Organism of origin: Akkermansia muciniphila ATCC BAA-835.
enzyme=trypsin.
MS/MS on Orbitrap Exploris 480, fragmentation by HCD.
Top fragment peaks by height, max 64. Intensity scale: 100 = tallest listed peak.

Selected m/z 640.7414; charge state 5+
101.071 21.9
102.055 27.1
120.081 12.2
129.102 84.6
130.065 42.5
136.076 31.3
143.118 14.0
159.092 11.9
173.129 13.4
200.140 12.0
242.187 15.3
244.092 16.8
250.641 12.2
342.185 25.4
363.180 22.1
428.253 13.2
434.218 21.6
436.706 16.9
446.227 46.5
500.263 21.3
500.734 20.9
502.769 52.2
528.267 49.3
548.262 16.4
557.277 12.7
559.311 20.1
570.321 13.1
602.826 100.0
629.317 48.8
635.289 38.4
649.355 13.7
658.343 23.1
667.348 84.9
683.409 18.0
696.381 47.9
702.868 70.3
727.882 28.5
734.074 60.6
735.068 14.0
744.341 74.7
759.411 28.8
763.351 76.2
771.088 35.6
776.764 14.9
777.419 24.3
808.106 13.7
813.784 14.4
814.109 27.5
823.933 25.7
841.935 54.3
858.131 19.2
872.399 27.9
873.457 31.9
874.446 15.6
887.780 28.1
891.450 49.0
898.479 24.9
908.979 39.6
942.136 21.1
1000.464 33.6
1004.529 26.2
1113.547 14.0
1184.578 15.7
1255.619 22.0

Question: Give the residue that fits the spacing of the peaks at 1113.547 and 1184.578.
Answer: Gap 71.031: alanine (A), residue mass 71.037.

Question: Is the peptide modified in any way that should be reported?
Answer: Negative.

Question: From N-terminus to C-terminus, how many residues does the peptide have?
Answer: Its length is 29 residues.

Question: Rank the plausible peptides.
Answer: RGQWTDQQLAAKAVELAESILKQSNAGMR
Match probability: 0.99

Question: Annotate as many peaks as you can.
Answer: 363.180 y3 | 434.218 y4 | 548.262 y5 | 635.289 y6 | 763.351 y7 | 891.450 y8 | 446.227 y8²⁺ | 1004.529 y9 | 502.769 y9²⁺ | 559.311 y10²⁺ | 602.826 y11²⁺ | 667.348 y12²⁺ | 702.868 y13²⁺ | 759.411 y14²⁺ | 823.933 y15²⁺ | 873.457 y16²⁺ | 908.979 y17²⁺ | 696.381 y20³⁺ | 734.074 y21³⁺ | 776.764 y22³⁺ | 342.185 b3 | 528.267 b4 | 629.317 b5 | 744.341 b6 | 872.399 b7 | 436.706 b7²⁺ | 1000.464 b8 | 500.734 b8²⁺ | 1113.547 b9 | 557.277 b9²⁺ | 1184.578 b10 | 1255.619 b11 | 727.882 b13²⁺ | 777.419 b14²⁺ | 841.935 b15²⁺ | 898.479 b16²⁺ | 658.343 y12-H2O²⁺ | 200.140 internal AK | 242.187 internal LK | 244.092 internal DQ | 428.253 internal KAVE | 101.071 imm Q | 102.055 imm E | 159.092 imm W

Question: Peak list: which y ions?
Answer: y3, y4, y5, y6, y7, y8, y9, y10, y11, y12, y13, y14, y15, y16, y17, y20, y21 and y22.

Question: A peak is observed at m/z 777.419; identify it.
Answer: m/z 777.419 = b14²⁺; the first 14 residues (RGQWTDQQLAAKAV), charge 2+.